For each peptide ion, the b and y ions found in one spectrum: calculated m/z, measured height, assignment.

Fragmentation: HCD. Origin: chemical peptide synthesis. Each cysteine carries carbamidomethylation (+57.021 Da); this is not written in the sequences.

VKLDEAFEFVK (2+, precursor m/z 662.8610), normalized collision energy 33
1097.55	100 y9
613.33	60 y10^2
984.47	52 y8
228.17	48 b2
147.11	29 y1
393.25	28 y3
869.44	22 y7
341.25	21 b3
740.40	18 y6
246.18	14 y2
522.29	14 y4
669.36	13 y5
1079.54	12 b9
932.47	9 b8
456.28	7 b4
803.43	4 b7
656.36	3 b6
1178.61	3 b10
1225.65	3 y10
585.32	3 b5
549.28	1 y9^2
466.74	1 b8^2
402.22	1 b7^2

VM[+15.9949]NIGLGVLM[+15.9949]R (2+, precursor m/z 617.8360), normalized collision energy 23
761.43	100 y7
988.56	59 y9
474.24	49 b4
591.33	40 y5
247.11	33 b2
361.15	26 b3
568.30	18 y10^2
435.24	15 y3
874.52	13 y8
644.34	12 b6
704.41	11 y6
175.12	5 y1
322.15	5 y2
800.43	5 b8
531.26	5 b5
534.31	5 y4
913.52	3 b9
1060.55	2 b10
701.37	2 b7
494.78	2 y9^2

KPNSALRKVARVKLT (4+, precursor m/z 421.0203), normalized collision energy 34
728.46	100 y13^2
518.33	52 y14^3
671.44	51 y12^2
660.91	43 b12^2
120.07	31 y1
627.92	10 y11^2
483.64	8 b13^3
440.95	6 b12^3
485.98	4 y13^3
592.40	4 y10^2
687.45	4 y6
521.34	3 b14^3
724.96	3 b13^2
233.15	3 y2
914.61	2 y8
786.52	2 y7
226.15	2 b2
447.96	2 y12^3
407.92	1 b11^3
361.24	1 y3
460.31	1 y4
535.86	1 y9^2
384.23	1 b7^2

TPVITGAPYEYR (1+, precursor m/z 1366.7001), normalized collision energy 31
338.18	100 y2
175.12	32 y1
727.34	22 y5
298.18	17 b3
411.26	14 b4
640.37	10 b7
855.40	10 y7
569.33	9 b6

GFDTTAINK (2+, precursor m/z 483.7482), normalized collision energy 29
762.40	100 y7
205.10	40 b2
647.37	38 y6
261.16	31 y2
546.32	24 y5
445.28	17 y4
320.12	14 b3
374.24	14 y3
147.11	5 y1
421.17	4 b4
593.26	1 b6
455.24	1 y8^2